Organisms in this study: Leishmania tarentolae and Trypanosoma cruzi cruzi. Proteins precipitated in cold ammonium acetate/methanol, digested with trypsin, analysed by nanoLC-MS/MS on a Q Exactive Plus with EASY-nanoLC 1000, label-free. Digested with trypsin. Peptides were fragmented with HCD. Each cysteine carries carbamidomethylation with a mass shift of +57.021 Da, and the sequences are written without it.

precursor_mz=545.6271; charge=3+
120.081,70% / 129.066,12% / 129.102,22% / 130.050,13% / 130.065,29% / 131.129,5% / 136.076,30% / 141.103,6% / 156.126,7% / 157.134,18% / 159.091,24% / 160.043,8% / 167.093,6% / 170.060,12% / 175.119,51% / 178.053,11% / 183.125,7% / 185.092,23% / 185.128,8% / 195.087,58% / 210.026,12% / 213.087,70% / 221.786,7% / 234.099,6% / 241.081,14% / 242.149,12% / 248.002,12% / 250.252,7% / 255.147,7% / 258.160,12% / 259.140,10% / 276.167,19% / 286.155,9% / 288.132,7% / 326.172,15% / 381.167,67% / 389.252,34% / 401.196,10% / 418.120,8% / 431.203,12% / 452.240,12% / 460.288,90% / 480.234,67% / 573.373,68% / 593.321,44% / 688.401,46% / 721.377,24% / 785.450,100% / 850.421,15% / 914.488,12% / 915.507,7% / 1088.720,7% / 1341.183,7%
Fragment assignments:
175.119	y1
276.167	y2
389.252	y3
460.288	y4
573.373	y5
688.401	y6
785.450	y7
914.488	y8
195.087	b2
381.167	b3
480.234	b4
593.321	b5
721.377	b6
850.421	b7
259.140	y2-NH3
167.093	a2
452.240	a4
157.134	internal IA-CO
185.092	internal PD-CO
185.128	internal IA
213.087	internal PD
242.149	internal LQ
258.160	internal WV-CO
286.155	internal WV
326.172	internal PDI
159.091	immonium W
Rank 1: GHWVLQEPDIAITR
How sure: 99%
Not ruled out: none found
Molecular formula: C74H115N21O21
Monoisotopic mass: 1633.8576 Da
Precursor error: +1.1 ppm
Share of listed intensity explained: 72%
Bond coverage: 12 of 13
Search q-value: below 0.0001
Protein match: Uncharacterized protein (LtaPh_3007100, A0A640KT46)
Residues: 254-267
Order not fixed by the main ion series: G1-H2